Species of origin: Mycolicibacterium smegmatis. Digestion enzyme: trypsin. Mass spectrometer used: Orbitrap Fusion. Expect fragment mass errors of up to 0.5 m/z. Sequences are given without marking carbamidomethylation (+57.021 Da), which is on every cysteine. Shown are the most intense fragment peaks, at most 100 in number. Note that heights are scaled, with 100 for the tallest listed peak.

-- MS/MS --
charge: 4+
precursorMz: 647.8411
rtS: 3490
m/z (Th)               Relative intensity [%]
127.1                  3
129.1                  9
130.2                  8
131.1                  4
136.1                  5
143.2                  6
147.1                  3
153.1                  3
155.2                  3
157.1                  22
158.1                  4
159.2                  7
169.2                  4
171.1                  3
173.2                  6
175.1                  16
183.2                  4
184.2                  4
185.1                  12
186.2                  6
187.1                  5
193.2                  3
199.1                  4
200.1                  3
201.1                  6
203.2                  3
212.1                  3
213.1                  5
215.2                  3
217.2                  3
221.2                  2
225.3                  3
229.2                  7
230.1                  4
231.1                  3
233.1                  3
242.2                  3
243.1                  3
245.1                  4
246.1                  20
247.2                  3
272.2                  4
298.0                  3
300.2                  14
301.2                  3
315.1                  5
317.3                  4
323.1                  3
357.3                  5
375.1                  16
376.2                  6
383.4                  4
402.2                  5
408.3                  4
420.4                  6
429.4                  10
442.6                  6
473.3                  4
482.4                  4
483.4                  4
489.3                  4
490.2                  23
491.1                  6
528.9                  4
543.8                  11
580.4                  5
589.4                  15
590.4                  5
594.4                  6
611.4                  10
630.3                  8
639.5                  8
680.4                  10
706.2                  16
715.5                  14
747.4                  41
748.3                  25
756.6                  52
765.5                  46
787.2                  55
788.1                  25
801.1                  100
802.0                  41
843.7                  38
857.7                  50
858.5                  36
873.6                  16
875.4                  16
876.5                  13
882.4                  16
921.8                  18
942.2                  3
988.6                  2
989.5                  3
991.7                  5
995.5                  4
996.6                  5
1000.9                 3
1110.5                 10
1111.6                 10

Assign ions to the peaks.
- 129.1: a1
- 157.1: y1-18
- 175.1: y1
- 246.1: y2
- 375.1: y3
- 376.2: y3 M+1
- 383.4: b3
- 482.4: b4
- 490.2: y4
- 491.1: y4 M+1
- 543.8: b9^2
- 589.4: y5
- 590.4: y5 M+1
- 594.4: b5-17
- 611.4: b5
- 747.4: y7
- 748.3: y7 M+1
- 756.6: b14-18^2
- 765.5: b14^2
- 801.1: b15^2
- 857.7: b16^2
- 873.6: b7
- 875.4: y8
- 921.8: b17^2
- 989.5: y19^2

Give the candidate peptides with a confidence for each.
1. RILVEFDGRPSASTALQTGVDEAR [very high, 99%]

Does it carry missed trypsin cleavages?
1, namely after R1.

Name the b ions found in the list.
b3, b4, b5, b7, b9, b14, b15, b16 and b17.

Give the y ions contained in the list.
y1, y2, y3, y4, y5, y7, y8 and y19.

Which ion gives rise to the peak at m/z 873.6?
m/z 873.6: b7, the first 7 residues (RILVEFD), charge 1+.